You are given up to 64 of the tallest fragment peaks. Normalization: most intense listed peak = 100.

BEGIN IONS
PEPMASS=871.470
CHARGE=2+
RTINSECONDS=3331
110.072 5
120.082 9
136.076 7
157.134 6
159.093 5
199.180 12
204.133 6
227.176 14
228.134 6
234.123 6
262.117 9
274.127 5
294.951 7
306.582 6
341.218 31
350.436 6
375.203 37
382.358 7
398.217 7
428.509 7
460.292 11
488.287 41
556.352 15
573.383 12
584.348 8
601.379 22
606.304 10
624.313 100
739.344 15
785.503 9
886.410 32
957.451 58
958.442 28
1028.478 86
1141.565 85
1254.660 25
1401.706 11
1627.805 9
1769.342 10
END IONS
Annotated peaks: {"624.31": "y6", "1028.48": "y10", "1141.57": "y11", "957.45": "y9", "488.29": "b4", "375.20": "int. LNF", "886.41": "y8", "341.22": "b3", "1254.66": "y12", "601.38": "b5", "739.34": "y7", "227.18": "b2", "199.18": "a2", "460.29": "a4", "1401.71": "y13", "606.30": "y6-H2O", "120.08": "imm(F)", "785.50": "b7", "584.35": "b5-NH3", "398.22": "y4", "228.13": "int. LN", "204.13": "y2", "110.07": "imm(H)"}
Putative peptide: LLNFLLAAFDPEGHGK, 0.99
Modified residues: none
Elemental formula: C82H124N20O22
Theoretical neutral mass: 1740.9199 Da
Share of listed intensity explained: 81%
Protein: Dystrobrevin alpha (DTNA, Q9Y4J8)
Taxon: Homo sapiens
Observed mass: 1740.925 Da
Order taken from the database: P11-E12, G13-H14, G15-K16

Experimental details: The sample comes from Homo sapiens. Spectra were acquired by HCD fragmentation.